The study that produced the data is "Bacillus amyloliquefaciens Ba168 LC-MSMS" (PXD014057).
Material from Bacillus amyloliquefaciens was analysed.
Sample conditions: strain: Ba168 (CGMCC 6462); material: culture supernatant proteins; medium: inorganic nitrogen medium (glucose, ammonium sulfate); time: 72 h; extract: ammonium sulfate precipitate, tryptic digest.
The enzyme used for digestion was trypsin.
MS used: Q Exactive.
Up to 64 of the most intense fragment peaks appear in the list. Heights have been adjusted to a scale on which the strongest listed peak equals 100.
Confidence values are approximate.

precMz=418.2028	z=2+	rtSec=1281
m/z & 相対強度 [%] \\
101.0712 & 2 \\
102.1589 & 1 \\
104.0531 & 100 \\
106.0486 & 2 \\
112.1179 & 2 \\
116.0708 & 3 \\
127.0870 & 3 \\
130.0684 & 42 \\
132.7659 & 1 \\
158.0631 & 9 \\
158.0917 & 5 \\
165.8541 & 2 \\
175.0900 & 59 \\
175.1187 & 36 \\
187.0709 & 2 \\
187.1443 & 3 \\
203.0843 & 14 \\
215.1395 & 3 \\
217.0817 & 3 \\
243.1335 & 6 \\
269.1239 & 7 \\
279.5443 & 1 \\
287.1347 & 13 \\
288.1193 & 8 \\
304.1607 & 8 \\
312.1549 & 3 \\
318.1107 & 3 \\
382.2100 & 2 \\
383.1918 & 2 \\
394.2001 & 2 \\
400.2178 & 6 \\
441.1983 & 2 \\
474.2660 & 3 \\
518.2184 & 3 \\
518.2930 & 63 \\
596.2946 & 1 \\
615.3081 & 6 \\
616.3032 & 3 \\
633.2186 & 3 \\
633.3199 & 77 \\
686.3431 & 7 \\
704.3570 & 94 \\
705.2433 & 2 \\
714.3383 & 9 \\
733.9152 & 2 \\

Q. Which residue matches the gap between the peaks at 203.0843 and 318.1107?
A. With a residue mass of 115.0269, aspartate (D) matches the gap of 115.0264.

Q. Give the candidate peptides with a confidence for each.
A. MADTLER
Est. probability: 0.99
Alternative assignments: none found

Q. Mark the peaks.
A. 104.0531: immonium M, 158.0917: y1-NH3, 175.0900: a2, 175.1187: y1, 187.0709: internal AD, 187.1443: internal TL-CO, 203.0843: b2, 215.1395: internal TL, 217.0817: internal DT, 243.1335: internal LE, 287.1347: y2-NH3, 288.1193: internal ADT, 304.1607: y2, 318.1107: b3, 400.2178: y3-NH3, 518.2930: y4, 615.3081: y5-H2O, 633.3199: y5, 686.3431: y6-H2O, 704.3570: y6

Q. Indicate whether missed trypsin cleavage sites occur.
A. Missed cleavages: none.

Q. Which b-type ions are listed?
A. b2 and b3.